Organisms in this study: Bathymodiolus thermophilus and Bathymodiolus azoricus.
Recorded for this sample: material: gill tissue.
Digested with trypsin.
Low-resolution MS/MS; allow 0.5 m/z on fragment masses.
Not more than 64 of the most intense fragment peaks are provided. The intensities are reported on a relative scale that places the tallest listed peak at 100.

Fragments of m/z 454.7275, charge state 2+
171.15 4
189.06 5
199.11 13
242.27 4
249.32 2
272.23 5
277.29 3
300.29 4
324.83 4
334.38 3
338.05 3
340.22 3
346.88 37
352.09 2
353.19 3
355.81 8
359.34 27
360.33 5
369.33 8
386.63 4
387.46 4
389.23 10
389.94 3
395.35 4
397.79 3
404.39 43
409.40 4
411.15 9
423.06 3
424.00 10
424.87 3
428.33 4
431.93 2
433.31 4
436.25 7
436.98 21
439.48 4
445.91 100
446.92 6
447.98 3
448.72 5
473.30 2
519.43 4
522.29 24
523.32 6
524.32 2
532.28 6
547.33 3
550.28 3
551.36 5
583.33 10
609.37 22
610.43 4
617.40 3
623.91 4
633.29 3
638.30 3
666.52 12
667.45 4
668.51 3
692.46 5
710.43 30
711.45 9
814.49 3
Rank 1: TPTSYPSR
Assignment confidence: very likely
Elemental formula: C39H61N11O14 | Matched intensity: 64% | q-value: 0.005 | Residues whose order the peaks leave open: P6-R8
Fragment annotation: {"171.15": "a2", "199.11": "b2", "272.23": "a3", "300.29": "b3", "346.88": "y6-H2O²⁺", "355.81": "y6²⁺", "359.34": "y3", "360.33": "y3 iso1", "369.33": "b4-H2O", "404.39": "y7²⁺", "445.91": "precursor-H2O²⁺", "522.29": "y4", "523.32": "y4 iso1", "532.28": "b5-H2O", "550.28": "b5", "609.37": "y5", "610.43": "y5 iso1", "692.46": "y6-H2O", "710.43": "y6", "711.45": "y6 iso1"}